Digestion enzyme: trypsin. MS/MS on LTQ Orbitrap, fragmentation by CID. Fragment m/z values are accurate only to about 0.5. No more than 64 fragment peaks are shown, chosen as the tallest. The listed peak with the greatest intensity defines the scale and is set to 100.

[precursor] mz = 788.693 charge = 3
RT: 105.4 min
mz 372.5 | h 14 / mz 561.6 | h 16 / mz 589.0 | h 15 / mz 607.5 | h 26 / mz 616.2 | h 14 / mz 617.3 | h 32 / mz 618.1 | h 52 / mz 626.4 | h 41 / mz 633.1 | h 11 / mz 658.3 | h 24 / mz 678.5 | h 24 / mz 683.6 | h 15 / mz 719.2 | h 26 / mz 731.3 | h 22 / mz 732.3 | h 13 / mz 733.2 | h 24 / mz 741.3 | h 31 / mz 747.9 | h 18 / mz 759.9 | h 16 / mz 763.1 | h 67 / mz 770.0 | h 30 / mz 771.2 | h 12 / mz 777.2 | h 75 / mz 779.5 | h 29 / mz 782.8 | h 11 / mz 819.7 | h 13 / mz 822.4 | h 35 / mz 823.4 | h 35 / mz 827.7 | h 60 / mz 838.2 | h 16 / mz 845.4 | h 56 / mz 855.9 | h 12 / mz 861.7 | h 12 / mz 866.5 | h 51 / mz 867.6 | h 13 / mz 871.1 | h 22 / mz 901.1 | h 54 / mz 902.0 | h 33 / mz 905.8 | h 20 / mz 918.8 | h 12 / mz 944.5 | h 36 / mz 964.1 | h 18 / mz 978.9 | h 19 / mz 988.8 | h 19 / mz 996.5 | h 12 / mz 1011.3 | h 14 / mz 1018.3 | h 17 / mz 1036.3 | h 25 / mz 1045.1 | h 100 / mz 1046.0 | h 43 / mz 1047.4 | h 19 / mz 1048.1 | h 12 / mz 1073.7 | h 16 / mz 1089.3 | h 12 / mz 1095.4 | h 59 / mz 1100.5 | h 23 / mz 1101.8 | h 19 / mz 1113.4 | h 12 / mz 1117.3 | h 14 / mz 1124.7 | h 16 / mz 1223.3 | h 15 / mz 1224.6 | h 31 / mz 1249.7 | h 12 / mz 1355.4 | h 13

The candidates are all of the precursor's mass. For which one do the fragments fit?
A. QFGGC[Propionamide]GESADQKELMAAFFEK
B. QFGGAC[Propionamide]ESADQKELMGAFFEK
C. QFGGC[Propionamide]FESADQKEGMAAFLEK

Answer: C
Matching the b and y ions to the spectrum gives 3 for A, 1 for B and 12 for C.

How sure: confident, 99%
Fragment matches: y(5) (607.5); y(11)²⁺ (626.4); y(6) (678.5); y(14)²⁺ (763.1); p-H2O³⁺ (782.8); b(7)-H2O (822.4); y(15)²⁺ (827.7); y(8) (866.5); y(8) iso1 (867.6); y(16)²⁺ (901.1); b(18)²⁺ (988.8); y(19)²⁺ or b(19)²⁺ (1045.1); b(10) (1113.4)